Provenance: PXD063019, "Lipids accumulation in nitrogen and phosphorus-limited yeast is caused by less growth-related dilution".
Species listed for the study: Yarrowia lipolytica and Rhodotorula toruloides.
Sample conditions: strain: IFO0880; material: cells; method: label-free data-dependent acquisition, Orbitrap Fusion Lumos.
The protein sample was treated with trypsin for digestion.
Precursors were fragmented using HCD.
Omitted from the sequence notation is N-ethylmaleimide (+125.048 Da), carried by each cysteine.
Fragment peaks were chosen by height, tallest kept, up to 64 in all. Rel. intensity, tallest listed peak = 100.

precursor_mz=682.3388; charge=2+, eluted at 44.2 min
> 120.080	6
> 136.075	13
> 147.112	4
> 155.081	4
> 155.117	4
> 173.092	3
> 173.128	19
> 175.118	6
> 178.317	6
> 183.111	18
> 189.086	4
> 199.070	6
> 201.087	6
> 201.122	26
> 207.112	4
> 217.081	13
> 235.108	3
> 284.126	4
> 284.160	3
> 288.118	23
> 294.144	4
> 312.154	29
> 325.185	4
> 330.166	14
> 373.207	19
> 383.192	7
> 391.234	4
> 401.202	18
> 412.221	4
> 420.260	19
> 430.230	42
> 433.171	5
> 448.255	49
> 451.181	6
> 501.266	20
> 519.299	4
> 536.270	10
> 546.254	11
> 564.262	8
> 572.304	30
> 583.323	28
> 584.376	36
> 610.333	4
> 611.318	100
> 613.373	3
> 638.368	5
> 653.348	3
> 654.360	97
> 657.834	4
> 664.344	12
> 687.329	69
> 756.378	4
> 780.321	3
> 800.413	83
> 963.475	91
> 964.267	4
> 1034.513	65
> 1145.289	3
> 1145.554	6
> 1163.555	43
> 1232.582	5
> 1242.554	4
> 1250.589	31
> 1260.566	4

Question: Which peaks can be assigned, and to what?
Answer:
- y1 +K, 147.112
- y3 +PE, 373.207
- y4 +G, 430.230
- y5 +A, 501.266
- y6 +A, 572.304
- y7 +D, 687.329
- y8 +L, 800.413
- y9 +Y, 963.475
- y10 +A, 1034.513
- y11 +E, 1163.555
- y12 +S, 1250.589
- b2 +LS, 201.122
- b3 +E, 330.166
- b4 +A, 401.202
- b5 +Y, 564.262
- y4-18, 412.221
- y11-18, 1145.554
- y12-18, 1232.582
- b2-18, 183.111
- b3-18, 312.154
- b4-18, 383.192
- b5-18, 546.254
- a2, 173.128
- a5, 536.270
- internal GP, 155.081
- internal EA-28, 173.092
- internal SE-28, 189.086
- internal SE-18, 199.070
- internal EA, 201.087
- internal AY-28, 207.112
- internal SE, 217.081
- internal AY, 235.108
- internal SEA, 288.118
- internal SEAY, 451.181
- immonium Y, 136.075

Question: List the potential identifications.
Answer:
- LSEAYLDAAGPEK (99%)

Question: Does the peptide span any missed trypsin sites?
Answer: The peptide contains none.